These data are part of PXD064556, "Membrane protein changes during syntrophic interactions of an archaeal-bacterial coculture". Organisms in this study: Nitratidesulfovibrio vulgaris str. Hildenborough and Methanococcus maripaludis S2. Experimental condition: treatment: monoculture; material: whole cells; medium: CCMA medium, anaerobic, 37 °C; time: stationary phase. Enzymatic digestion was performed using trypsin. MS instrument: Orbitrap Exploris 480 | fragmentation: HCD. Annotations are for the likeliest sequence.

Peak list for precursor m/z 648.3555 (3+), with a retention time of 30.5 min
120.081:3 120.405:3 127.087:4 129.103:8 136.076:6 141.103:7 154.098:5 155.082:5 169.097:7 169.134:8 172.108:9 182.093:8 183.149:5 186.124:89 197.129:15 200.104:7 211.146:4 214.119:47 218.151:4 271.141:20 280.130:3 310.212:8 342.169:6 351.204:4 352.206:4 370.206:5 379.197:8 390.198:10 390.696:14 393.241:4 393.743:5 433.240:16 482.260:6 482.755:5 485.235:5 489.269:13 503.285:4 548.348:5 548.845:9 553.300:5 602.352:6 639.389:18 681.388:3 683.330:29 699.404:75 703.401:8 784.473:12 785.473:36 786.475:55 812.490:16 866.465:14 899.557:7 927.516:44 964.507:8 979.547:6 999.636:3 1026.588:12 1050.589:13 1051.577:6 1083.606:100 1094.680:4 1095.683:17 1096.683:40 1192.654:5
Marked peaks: y4 503.285, y5 602.352, y6 703.401, y6²⁺ 352.206, y7 866.465, y8 979.547, y9 1050.589, b6 683.330, b6²⁺ 342.169, b7²⁺ 390.696, b9 964.507, b9²⁺ 482.755, y1-H2O 129.103, immonium Y 136.076
Assignment: SPMRPNPIALYTVNIEK
Estimated confidence: highly likely, 90%
Alternatives: nothing close
Molecular formula: C87H143N23O25S
Monoisotopic mass: 1942.0346 Da
Protein match: TsaA-like domain-containing protein (MMP1202, Q6LXZ1)
Residues: 88-104
Protein's organism: Methanococcus maripaludis
Measured neutral mass: 1942.045 Da
Likely also present: NVGVDIPIVGDAK (2+), giving b2 214.119, y2 218.151, b3 271.141, b4 370.206, y4 390.198, b5 485.235, y5 489.269, y7 699.404, y8 812.490, y9 927.516, y10 1026.588, y11 1083.606